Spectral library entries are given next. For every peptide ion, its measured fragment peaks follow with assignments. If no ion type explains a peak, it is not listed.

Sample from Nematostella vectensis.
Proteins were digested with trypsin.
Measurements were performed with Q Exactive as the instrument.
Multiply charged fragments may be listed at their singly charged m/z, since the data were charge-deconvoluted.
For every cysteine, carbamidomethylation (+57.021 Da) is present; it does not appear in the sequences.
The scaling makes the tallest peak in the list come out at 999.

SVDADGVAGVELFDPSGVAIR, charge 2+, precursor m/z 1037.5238
- 159.113 (58) a(2)
- 175.119 (124) y(1)
- 187.071 (60) internal DA
- 187.108 (50) b(2)
- 213.087 (55) internal DP
- 228.134 (60) internal GVA
- 288.203 (50) y(2)
- 302.134 (77) b(3)
- 343.160 (83) internal ADGV
- 355.162 (63) b(4)-H2O
- 359.239 (60) y(3)
- 373.171 (52) b(4)
- 470.188 (54) b(5)-H2O
- 527.208 (171) b(6)-H2O
- 616.295 (68) a(7)
- 626.275 (77) b(7)-H2O
- 644.289 (60) b(7)
- 699.415 (999) y(7)
- 754.339 (64) b(9)-H2O
- 772.343 (47) b(9)
- 814.450 (112) y(8)
- 871.422 (56) b(10)
- 961.509 (188) y(9)
- 1074.601 (118) y(10)
- 1203.638 (444) y(11)
- 1302.695 (112) y(12)
- 1359.724 (585) y(13)
- 1430.762 (663) y(14)
- 1586.859 (67) y(16)
ID confidence: 0.99